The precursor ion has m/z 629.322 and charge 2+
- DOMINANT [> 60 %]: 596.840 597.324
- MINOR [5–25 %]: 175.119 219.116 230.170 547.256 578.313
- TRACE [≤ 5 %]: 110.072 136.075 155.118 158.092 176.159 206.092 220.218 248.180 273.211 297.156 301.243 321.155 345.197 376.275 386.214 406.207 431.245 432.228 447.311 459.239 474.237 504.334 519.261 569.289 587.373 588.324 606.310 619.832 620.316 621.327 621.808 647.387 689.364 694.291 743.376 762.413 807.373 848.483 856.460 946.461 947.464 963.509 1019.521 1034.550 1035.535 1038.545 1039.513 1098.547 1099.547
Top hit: (+229.16)-SDDM(+15.99)IIYR
Confidence in the match: 90%
Alternative assignments: none
Backbone bonds with an ion: 5 of 7
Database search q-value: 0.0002
Neutral mass: 1256.629 Da
Residues the ladder does not order: S1-D2, I6-Y7
Peaks accounted for: Y immonium (136.075); y1-NH3 (158.092); y1 (175.119); tag ion (230.170); y2-NH3 (321.155); b2 (432.228); a3 (519.261); b3 (547.256); parent-CH4SO 2+ (597.324); parent-H2O 2+ (620.316); y5-CH4SO (647.387); b4 (694.291); b5-CH4SO (743.376); y6-CH4SO (762.413); b5 (807.373); b6-CH4SO (856.460); b7-CH4SO (1019.521)

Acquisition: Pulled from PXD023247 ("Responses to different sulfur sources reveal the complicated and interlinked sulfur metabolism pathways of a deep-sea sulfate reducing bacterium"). Source species: Oceanidesulfovibrio marinus. Conditions of this sample: run type: fraction series; strain: CS1; material: cells. enzyme=trypsin. Instrument and fragmentation method: Q Exactive Plus, HCD.